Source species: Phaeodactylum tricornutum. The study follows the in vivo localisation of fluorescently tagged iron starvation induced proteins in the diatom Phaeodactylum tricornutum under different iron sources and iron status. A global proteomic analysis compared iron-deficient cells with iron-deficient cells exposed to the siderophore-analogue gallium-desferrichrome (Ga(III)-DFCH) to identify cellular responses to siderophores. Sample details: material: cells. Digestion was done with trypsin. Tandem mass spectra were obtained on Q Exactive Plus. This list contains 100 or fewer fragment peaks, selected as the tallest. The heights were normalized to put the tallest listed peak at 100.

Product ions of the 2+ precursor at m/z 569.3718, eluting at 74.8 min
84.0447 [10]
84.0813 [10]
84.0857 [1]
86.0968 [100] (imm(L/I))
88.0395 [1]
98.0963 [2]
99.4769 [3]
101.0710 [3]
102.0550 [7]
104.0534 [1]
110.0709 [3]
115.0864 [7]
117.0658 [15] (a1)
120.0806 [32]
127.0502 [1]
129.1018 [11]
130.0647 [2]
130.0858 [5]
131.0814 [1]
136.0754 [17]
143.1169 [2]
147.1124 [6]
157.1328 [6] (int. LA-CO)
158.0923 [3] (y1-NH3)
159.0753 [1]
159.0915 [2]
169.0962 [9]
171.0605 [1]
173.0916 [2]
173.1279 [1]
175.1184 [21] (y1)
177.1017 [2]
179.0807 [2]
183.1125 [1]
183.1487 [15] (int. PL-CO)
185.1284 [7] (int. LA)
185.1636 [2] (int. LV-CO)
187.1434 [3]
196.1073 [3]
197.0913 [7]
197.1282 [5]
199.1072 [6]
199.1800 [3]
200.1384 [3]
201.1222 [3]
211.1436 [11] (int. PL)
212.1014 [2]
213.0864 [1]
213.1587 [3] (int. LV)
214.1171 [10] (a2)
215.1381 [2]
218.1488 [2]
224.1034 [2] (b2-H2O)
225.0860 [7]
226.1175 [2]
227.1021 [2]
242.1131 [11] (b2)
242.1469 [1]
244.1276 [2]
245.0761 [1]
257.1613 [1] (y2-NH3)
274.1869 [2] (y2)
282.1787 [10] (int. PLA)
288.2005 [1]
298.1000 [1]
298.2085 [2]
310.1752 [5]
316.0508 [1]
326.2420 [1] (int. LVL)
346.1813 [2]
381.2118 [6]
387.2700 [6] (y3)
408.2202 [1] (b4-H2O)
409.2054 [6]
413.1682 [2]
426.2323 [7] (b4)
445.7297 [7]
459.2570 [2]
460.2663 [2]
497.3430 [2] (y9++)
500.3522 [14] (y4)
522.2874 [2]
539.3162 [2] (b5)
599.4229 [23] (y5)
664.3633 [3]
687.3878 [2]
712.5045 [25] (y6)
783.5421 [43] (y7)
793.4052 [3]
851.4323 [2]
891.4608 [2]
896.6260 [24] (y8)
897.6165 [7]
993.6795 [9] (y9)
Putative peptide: [+57.0215]-SPLALVLLVR
Estimated confidence: 0.85
Chemical formula: C53H96N14O13 | Monoisotopic mass: 1136.7281 Da | Share of listed intensity explained: 59% | Bonds covered: 9 of 9 | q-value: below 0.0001 | Organism: Phaeodactylum tricornutum